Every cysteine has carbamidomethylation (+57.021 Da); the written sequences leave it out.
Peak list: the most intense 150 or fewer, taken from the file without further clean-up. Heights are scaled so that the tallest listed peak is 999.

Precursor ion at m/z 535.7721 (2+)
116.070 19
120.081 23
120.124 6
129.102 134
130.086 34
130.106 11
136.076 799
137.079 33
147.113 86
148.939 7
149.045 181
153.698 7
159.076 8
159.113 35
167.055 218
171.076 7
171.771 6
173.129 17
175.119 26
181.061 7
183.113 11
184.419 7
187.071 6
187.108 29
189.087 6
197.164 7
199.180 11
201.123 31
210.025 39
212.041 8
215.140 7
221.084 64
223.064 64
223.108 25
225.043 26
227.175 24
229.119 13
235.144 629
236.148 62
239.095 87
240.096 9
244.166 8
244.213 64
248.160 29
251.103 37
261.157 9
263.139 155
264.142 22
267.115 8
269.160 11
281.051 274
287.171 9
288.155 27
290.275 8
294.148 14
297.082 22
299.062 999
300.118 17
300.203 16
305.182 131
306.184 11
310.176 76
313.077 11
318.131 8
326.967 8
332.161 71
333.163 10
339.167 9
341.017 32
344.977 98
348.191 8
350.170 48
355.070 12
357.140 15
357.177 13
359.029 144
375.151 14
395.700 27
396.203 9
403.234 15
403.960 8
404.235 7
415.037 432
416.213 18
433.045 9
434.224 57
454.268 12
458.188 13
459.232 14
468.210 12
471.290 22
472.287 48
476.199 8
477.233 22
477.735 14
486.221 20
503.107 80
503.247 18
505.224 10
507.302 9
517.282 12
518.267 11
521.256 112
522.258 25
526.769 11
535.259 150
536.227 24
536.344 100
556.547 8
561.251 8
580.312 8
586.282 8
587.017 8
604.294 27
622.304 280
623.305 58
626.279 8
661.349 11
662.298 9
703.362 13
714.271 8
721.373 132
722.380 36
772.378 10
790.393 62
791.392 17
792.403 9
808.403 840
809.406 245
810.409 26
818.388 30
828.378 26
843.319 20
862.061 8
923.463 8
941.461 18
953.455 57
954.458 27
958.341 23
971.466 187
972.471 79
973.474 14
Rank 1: VYSVTSEGTK
Probability: 99%
Backbone bonds with an ion: 9 of 9 | Source protein: VWFA domain-containing protein (EHI_081290, C4M5B4) | Residues the ladder does not order: none
Peak annotations: [(808.403, "y(8)"), (136.076, "imm. Y"), (235.144, "a(2)"), (622.304, "y(6)"), (809.406, "y(8) isotope"), (971.466, "y(9)"), (263.139, "b(2)"), (129.102, "y(1)-H2O"), (721.373, "y(7)"), (305.182, "y(3)"), (521.256, "y(5)"), (147.113, "y(1)"), (972.471, "y(9) isotope"), (332.161, "b(3)-H2O"), (236.148, "a(2) isotope"), (790.393, "y(8)-H2O"), (623.305, "y(6) isotope"), (434.224, "y(4)"), (953.455, "y(9)-H2O"), (350.170, "b(3)"), (251.103, "int. YS"), (722.380, "y(7) isotope"), (159.113, "int. SV-CO"), (130.086, "y(1)-NH3"), (137.079, "imm. Y isotope"), (201.123, "int. VT"), (248.160, "y(2)"), (187.108, "int. SV"), (288.155, "y(3)-NH3"), (604.294, "y(6)-H2O"), (395.700, "y(8)-H2O²⁺"), (954.458, "y(9)-H2O isotope"), (810.409, "y(8) 2nd isotope"), (522.258, "y(5) isotope"), (223.108, "int. YS-CO"), (477.233, "y(9)-H2O²⁺"), (264.142, "b(2) isotope"), (416.213, "y(4)-H2O"), (503.247, "y(5)-H2O"), (791.392, "y(8)-H2O isotope"), (173.129, "int. VT-CO"), (300.118, "int. TSE-H2O"), (973.474, "y(9) 2nd isotope"), (375.151, "int. TSEG"), (477.735, "y(9)-H2O²⁺ isotope"), (703.362, "y(7)-H2O"), (306.184, "y(3) isotope"), (183.113, "int. VT-H2O"), (130.106, "y(1)-H2O isotope"), (526.769, "precursor-H2O²⁺"), (333.163, "b(3)-H2O isotope"), (396.203, "y(8)-H2O²⁺ isotope"), (287.171, "y(3)-H2O"), (159.076, "int. GT"), (318.131, "int. TSE"), (171.076, "int. TS-H2O"), (189.087, "int. TS"), (187.071, "int. EG")]

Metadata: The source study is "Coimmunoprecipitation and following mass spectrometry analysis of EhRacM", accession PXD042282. The sample was prepared from Entamoeba histolytica HM-1:IMSS. Sample conditions: strain: HM-1:IMSS; material: trophozoites; genotype: empty vector (pEhEx-HA mock); treatment: DSP crosslinking; medium: BIS medium; extract: anti-HA co-immunoprecipitation eluate. The proteins had been digested by trypsin. Tandem mass spectra were obtained on Orbitrap Fusion Lumos.